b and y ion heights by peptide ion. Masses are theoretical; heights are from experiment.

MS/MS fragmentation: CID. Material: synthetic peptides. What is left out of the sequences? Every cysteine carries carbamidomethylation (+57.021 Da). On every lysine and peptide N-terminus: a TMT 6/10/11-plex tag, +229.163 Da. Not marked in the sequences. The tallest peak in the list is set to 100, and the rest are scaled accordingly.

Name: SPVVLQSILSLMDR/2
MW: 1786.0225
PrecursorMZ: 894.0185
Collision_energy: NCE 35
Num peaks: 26
290.146 2 y2
317.202 40 b1
414.255 2 b2
421.186 7 y3
513.323 25 b3
534.270 7 y4
612.392 45 b4
621.302 15 y5
725.476 28 b5
734.387 23 y6
735.921 7 y13++
847.471 10 y7
853.534 39 b6
934.503 49 y8
940.567 12 b7
1053.651 11 b8
1062.561 34 y9
1166.735 14 b9
1175.645 49 y10
1253.767 8 b10
1274.714 26 y11
1366.851 4 b11
1373.782 5 y12
1470.835 100 y13
1497.891 3 b12
1612.918 22 b13

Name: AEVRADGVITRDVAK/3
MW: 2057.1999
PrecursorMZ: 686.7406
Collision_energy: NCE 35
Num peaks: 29
301.207 2 b1
343.213 2 b4++
376.276 9 y1
430.250 9 b2
436.245 11 b6++
447.313 6 y2
459.782 1 y6++
464.756 2 b7++
514.290 1 b8++
516.324 1 y7++
529.318 2 b3
546.381 15 y3
565.858 1 y8++
570.832 10 b9++
594.369 100 y9++
621.356 2 b10++
651.883 5 y10++
661.408 18 y4
699.407 9 b11++
756.920 16 b12++
806.454 10 b13++
814.986 14 y13++
841.973 3 b14++
871.484 40 b6
879.507 1 y14++
918.557 3 y6
1031.641 3 y7
1140.657 1 b9
1187.731 3 y9

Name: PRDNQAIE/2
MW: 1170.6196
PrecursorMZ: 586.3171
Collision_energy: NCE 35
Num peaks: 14
261.145 3 y2
356.701 6 b4++
420.730 18 b5++
423.209 1 y7++
456.248 68 b6++
460.240 2 y4
483.324 2 b2
512.790 100 b7++
574.283 7 y5
598.351 34 b3
712.394 2 b4
840.453 2 b5
911.490 11 b6
1024.574 3 b7

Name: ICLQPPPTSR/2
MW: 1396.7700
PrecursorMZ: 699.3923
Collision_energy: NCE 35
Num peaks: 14
343.254 14 b1
448.253 1 y8++
460.251 4 y4
503.285 20 b2
557.304 9 y5
616.369 20 b3
654.357 88 y6
744.428 100 b4
782.416 11 y7
841.480 6 b5
895.500 12 y8
1055.530 35 y9
1136.634 1 b8
1223.666 4 b9